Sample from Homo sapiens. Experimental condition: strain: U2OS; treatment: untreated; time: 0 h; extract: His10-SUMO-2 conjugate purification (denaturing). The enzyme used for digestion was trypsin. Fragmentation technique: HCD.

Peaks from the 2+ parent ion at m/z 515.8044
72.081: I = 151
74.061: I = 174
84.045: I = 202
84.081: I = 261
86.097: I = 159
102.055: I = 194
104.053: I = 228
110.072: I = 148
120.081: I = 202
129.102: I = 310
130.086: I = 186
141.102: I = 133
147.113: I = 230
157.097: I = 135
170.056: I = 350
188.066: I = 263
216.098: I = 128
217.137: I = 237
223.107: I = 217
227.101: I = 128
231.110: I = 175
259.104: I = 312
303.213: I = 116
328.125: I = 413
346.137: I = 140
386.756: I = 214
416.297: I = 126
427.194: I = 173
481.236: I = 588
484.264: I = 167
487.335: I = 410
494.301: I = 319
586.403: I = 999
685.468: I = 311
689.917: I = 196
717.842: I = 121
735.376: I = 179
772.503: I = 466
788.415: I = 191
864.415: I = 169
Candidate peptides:
1. (+43.01)-SGASVVAIRK (confident, 99%)
PTMs: carbamylation on the N-terminus
Molecular formula: C43H79N15O14
Precursor mass error: +1.1 ppm
Explained intensity: 60%
Backbone bonds with an ion: 8 of 9
Assigned peaks: y1 = 147.11, y2 = 303.21, y3 = 416.30, y4 = 487.34, y5 = 586.40, y6 = 685.47, y7 = 772.50, y7^2+ = 386.76, b2 = 188.07, b3 = 259.10, b4 = 346.14, y1-H2O = 129.10, y1-NH3 = 130.09, b2-H2O = 170.06, b4-H2O = 328.13, b5-H2O = 427.19, a3 = 231.11, internal-GAS = 216.10, V immonium = 72.08, K-NH3 immonium = 84.08, L/I immonium = 86.10